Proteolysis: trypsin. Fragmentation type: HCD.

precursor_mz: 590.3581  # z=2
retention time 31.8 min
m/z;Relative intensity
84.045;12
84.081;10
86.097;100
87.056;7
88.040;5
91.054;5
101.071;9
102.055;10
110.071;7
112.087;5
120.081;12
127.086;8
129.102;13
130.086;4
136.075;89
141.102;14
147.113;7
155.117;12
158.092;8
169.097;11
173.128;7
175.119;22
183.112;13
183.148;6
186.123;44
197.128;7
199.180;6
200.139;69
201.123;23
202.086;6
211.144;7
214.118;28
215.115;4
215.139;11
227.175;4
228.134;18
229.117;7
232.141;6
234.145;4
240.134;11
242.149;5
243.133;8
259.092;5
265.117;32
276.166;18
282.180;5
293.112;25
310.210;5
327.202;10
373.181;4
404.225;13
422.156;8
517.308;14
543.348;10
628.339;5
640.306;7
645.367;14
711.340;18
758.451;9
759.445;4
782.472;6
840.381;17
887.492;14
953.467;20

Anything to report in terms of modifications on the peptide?
Nope.

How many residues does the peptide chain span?
A total of 12 residues.

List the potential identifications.
NVLAPAAPIVSK
Confidence in the match: 0.99

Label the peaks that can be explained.
147.11  y1
234.15  y2
543.35  y5
782.47  y8
214.12  b2
327.20  b3
129.10  y1-H2O
130.09  y1-NH3
87.06  a1
186.12  a2
240.13  int APA
282.18  int LAP
310.21  int PIV
84.08  immonium K-NH3
86.10  immonium L/I
Likely co-fragmented peptide: NILEASYNTR/2 at m/z 590.80, with y1 175.12, b2 228.13, y2 276.17, y5 640.31, y6 711.34, y7 840.38, y8 953.47